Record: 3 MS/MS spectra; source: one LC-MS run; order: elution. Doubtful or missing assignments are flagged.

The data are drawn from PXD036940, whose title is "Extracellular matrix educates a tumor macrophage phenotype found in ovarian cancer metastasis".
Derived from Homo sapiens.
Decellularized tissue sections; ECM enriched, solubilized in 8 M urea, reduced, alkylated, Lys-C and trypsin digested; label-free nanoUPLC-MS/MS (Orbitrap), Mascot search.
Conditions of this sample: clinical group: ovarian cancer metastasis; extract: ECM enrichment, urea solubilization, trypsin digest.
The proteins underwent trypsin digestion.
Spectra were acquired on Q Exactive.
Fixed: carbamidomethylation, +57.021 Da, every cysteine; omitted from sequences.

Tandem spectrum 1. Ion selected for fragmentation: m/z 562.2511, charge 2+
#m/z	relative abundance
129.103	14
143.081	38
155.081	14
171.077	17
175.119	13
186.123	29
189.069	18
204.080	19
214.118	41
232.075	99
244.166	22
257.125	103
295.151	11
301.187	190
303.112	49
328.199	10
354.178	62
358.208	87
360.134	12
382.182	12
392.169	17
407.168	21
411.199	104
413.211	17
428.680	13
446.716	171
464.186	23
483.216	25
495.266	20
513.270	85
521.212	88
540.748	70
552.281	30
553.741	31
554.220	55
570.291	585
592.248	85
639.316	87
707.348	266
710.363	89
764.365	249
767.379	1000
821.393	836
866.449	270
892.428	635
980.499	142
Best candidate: [+43.0058]-GMAGGHGPDGPK 85%
Fragment assignments:
ion	m/z
y1-H2O	129.10
internal GP	155.08
a2	204.08
b2	232.08
y2	244.17
y3	301.19
b3	303.11
y7^2+	354.18
b4	360.13
internal HGPD	407.17
y9^2+	411.20
y10^2+	446.72
y5	513.27
y6-H2O	552.28
parent-NH3^2+	553.74
b6	554.22
y6	570.29
y7	707.35
y8	764.37
y9	821.39
y10	892.43

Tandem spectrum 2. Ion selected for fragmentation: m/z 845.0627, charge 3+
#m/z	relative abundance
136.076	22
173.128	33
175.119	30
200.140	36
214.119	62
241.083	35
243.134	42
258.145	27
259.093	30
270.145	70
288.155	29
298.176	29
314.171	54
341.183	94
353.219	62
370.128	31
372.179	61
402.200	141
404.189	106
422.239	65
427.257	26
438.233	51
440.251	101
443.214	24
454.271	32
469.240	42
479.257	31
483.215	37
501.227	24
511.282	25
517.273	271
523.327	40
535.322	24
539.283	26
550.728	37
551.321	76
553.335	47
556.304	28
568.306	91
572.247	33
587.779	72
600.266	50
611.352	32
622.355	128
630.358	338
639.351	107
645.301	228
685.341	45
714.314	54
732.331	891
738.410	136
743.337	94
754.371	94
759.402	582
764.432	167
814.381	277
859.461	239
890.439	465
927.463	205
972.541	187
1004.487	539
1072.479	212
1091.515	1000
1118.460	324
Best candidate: IAQ[+0.9840]LEEELEEEQSNMELLNDR 85%
Fragment assignments:
ion	m/z
y1	175.12
internal EE-H2O	241.08
internal Q[+0.9840]L	243.13
internal EE	259.09
b3	314.17
internal Q[+0.9840]LE	372.18
y3	404.19
b4	427.26
internal AQ[+0.9840]LE	443.21
y4	517.27
b5	556.30
y5	630.36
b6	685.34
y6	759.40
b7	814.38
y7	890.44
b8	927.46
y8	1004.49
y9	1091.52

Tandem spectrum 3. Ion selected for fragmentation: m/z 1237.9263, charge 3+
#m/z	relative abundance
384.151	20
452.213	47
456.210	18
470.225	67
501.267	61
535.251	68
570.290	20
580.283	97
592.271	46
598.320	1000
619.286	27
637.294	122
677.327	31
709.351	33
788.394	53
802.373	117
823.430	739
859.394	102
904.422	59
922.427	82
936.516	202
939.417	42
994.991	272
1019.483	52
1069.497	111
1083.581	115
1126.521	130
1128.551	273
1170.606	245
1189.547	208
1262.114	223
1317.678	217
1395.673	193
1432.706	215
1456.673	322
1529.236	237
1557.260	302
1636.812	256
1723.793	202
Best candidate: TGDAGPVGPP[+15.9949]GPP[+15.9949]GP[+15.9949]PGP[+15.9949]PGPPSAGFDFSFLPQPPQEK 10% or TGDAGPVGP[+15.9949]PGPP[+15.9949]GPP[+15.9949]GP[+15.9949]PGPPSAGFDFSFLPQPPQEK 10% or TGDAGPVGP[+15.9949]PGPP[+15.9949]GP[+15.9949]PGPP[+15.9949]GPPSAGFDFSFLPQPPQEK 10%
Same sequence; the site is what is uncertain.
Fragment assignments for the first candidate:
ion	m/z
b5-H2O	384.15
internal PPQE	452.21
y4	501.27
internal PP[+15.9949]GPP[+15.9949]G	535.25
y5	598.32
b8-H2O	637.29
internal PQPPQE	677.33
y6-NH3	709.35
y7	823.43
b11-H2O	904.42
b11	922.43
y8	936.52
y18^2+	994.99
b12	1019.48
y9	1083.58
y21^2+	1128.55
y10	1170.61
b14	1189.55
y24^2+	1262.11
y11	1317.68
y27^2+	1395.67
y12	1432.71
b17	1456.67
y30^2+	1529.24
y14	1636.81
b20	1723.79